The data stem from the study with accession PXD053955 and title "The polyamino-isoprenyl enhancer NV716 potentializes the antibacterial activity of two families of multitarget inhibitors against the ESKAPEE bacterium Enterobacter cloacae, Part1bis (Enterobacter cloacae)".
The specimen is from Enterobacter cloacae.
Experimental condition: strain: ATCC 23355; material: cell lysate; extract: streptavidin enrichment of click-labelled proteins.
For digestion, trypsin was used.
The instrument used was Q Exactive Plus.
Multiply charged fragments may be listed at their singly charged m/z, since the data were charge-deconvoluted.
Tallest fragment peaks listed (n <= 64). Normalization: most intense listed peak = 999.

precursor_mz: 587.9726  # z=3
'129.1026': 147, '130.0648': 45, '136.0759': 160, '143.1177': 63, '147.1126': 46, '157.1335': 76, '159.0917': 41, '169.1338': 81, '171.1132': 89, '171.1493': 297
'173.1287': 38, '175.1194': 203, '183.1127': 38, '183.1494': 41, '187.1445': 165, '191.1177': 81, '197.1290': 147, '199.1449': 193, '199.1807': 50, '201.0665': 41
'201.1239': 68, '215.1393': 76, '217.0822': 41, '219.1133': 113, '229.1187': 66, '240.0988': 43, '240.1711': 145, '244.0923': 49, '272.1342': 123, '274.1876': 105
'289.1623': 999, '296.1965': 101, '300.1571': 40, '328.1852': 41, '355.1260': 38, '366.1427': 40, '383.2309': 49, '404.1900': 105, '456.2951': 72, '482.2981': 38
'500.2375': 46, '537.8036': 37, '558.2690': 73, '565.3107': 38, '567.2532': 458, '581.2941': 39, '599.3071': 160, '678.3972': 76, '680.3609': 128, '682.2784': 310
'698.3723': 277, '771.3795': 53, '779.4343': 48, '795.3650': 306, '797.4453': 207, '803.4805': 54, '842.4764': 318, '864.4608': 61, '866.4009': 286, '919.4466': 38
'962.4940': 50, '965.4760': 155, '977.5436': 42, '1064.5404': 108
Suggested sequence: VVTDSPVVVALDYN[+0.9840]NR - 0.98
Calculated monoisotopic mass: 1760.8945 Da
Mass error: +0.8 ppm
Share of listed intensity explained: 69%
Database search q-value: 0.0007
Observed mass: 1760.896 Da
Annotated peaks: {"289.1623": "y2", "567.2532": "y4", "682.2784": "y5", "795.3650": "y6", "171.1493": "a2", "866.4009": "y7", "698.3723": "b7", "797.4453": "b8", "175.1194": "y1", "199.1449": "b2", "599.3071": "b6", "136.0759": "immonium Y", "965.4760": "y8", "197.1290": "internal PV", "680.3609": "b7-H2O", "272.1342": "y2-NH3", "1064.5404": "y9", "404.1900": "y3", "296.1965": "internal PVV", "171.1132": "internal VA", "169.1338": "internal PV-CO", "201.1239": "internal VT", "229.1187": "internal LD", "143.1177": "internal VA-CO", "383.2309": "internal SPVV", "779.4343": "b8-H2O", "217.0822": "internal TD", "300.1571": "internal ALD", "581.2941": "b6-H2O", "173.1287": "internal VT-CO", "183.1127": "internal VT-H2O"}